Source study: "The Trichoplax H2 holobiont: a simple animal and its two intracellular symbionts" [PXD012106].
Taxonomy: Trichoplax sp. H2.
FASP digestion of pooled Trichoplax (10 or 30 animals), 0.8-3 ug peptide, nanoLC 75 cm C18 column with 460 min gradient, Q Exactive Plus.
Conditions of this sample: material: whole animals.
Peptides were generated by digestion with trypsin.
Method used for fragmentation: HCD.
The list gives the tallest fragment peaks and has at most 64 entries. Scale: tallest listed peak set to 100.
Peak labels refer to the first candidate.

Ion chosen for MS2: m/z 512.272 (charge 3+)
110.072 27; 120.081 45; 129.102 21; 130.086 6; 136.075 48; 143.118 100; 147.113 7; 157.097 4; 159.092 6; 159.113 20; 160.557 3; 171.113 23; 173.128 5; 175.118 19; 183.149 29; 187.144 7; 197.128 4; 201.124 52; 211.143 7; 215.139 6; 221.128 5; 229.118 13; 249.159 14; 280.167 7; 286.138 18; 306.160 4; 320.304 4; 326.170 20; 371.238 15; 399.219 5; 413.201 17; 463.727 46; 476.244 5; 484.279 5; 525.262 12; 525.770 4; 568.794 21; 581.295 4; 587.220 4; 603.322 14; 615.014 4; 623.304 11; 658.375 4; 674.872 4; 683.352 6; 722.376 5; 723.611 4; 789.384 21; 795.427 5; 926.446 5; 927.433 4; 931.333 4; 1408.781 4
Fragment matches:
m/z 175.118: y1 +R
m/z 603.322: y5
m/z 789.384: y7 +GE
m/z 926.446: y8 +H
m/z 463.727: y8^2
m/z 568.794: y10^2 +PI
m/z 171.113: b2 +GL
m/z 286.138: b3 +D
m/z 399.219: b4 +L
m/z 143.118: a2
m/z 183.149: internal LP-CO
m/z 201.124: internal LD-CO
m/z 211.143: internal LP
m/z 229.118: internal LD
m/z 326.170: internal DLP
m/z 110.072: immonium H
m/z 136.075: immonium Y
Hits: {"GLDLPIHGEPAYPR": "99%"}
Molecular formula: C70H107N19O20
Calculated monoisotopic mass: 1533.7940 Da
Matched intensity: 62%
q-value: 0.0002
Precursor neutral mass: 1533.794 Da
Residues whose order the peaks leave open: G1-L2, P5-I6, G8-E9, P10-P13